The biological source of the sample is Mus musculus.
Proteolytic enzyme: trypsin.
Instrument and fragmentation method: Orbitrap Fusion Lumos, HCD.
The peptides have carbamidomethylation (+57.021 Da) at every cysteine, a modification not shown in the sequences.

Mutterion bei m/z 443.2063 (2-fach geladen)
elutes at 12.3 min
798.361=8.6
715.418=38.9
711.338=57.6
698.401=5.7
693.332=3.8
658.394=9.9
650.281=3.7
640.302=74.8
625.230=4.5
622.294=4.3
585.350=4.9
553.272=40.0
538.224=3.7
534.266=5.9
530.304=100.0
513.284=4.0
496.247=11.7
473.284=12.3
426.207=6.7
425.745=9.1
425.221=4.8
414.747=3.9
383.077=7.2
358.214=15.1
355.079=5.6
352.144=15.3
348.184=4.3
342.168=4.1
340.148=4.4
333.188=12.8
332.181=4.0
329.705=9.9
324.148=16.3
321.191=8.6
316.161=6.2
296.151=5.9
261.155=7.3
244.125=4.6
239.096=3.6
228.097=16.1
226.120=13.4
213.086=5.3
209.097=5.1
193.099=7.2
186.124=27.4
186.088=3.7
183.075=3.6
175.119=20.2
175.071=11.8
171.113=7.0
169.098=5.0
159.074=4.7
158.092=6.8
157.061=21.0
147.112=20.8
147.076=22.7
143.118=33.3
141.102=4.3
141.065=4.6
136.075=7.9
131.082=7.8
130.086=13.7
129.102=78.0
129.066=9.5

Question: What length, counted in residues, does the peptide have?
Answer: It has 9 residues.

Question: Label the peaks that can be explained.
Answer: {"y6": 640.302, "y7": 711.338, "y5": 553.272, "a2": 147.076, "b2-H2O": 157.061, "y1": 175.119, "b3-H2O": 228.097, "y3": 333.188, "b2": 175.071, "y4": 496.247, "y8": 798.361, "imm. Y": 136.075, "y1-NH3": 158.092, "y3-NH3": 316.161, "y6-H2O": 622.294, "y7-H2O": 693.332}

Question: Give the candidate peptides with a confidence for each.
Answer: SSASGYGTR (0.99)